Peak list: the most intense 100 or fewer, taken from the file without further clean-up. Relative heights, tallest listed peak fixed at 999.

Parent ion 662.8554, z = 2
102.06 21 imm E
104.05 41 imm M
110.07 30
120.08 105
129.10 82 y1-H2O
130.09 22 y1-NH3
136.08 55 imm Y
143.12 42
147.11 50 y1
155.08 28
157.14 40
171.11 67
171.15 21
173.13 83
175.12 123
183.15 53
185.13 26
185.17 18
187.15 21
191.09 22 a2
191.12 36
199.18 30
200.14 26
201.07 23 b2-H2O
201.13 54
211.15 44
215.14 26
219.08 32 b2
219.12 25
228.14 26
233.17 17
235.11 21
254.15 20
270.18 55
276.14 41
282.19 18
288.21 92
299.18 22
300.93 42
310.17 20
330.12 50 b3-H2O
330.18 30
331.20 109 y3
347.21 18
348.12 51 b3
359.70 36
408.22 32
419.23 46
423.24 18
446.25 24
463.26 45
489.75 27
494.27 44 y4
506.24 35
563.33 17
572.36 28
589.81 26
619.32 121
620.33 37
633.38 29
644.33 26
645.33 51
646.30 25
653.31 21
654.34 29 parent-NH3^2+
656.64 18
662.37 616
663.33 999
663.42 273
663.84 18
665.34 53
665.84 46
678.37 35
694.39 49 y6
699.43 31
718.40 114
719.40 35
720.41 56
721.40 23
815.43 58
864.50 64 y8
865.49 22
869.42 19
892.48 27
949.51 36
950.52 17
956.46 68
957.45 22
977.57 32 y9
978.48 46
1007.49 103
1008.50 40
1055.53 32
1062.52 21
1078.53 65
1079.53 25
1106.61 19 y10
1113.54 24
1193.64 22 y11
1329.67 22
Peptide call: MSELGISIYPSK
Assignment confidence: 99%
Close rivals: none in contention
Modified residues: none; Chemical formula: C59H97N13O19S; Calculated mass: 1323.6744 Da; Matched intensity: 14%; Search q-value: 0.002; Organism: Leuconostoc gasicomitatum; Observed mass: 1323.696 Da; Order not fixed by the main ion series: G5-I6, S7-I8, P10-S11

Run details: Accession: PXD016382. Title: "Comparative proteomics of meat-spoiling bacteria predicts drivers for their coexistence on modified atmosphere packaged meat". Recorded for this sample: material: bacterial cells; medium: meat simulation medium; time: exponential growth phase. Enzyme: trypsin. Which instrument and fragmentation? Q Exactive HF-X and HCD.